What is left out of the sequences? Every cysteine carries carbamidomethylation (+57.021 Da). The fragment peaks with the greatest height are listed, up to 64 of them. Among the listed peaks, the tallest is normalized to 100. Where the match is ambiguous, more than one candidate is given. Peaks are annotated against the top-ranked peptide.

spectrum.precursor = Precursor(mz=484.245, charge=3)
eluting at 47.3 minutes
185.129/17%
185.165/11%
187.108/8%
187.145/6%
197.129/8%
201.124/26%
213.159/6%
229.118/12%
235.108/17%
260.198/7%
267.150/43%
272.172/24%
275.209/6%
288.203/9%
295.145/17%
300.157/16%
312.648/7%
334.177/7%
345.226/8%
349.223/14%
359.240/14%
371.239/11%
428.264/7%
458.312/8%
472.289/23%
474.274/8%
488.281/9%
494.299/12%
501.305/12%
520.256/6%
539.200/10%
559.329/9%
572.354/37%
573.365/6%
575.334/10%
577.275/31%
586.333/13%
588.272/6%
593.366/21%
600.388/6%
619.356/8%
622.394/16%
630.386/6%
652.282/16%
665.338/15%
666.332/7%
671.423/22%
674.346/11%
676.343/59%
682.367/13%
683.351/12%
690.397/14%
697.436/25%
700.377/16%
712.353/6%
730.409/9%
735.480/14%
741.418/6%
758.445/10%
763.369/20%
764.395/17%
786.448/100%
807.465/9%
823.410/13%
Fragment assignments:
mz,ion
272.172,y2 +PR
371.239,y3 +V
586.333,y5 +TN
700.377,y6 +N
539.200,b4
652.282,b5 +I
682.367,y6-H2O
683.351,y6-NH3
Possible sequences:
  M(+15.99)PM(+15.99)FIVNTNVPR (90%)
Elemental formula: C63H103N17O18S2; Share of listed intensity explained: 12%; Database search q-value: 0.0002; From protein: Macrophage migration inhibitory factor (MIF, P14174); Organism: Homo sapiens; Precursor neutral mass: 1449.713 Da; Order taken from the database: M1-F4, T8-N9, P11-R12

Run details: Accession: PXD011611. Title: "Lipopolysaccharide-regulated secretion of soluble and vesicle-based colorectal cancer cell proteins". Sample origin: Homo sapiens. Sample conditions: health: colorectal cancer. Proteolysis: trypsin. Instrument and fragmentation method: Q Exactive, HCD.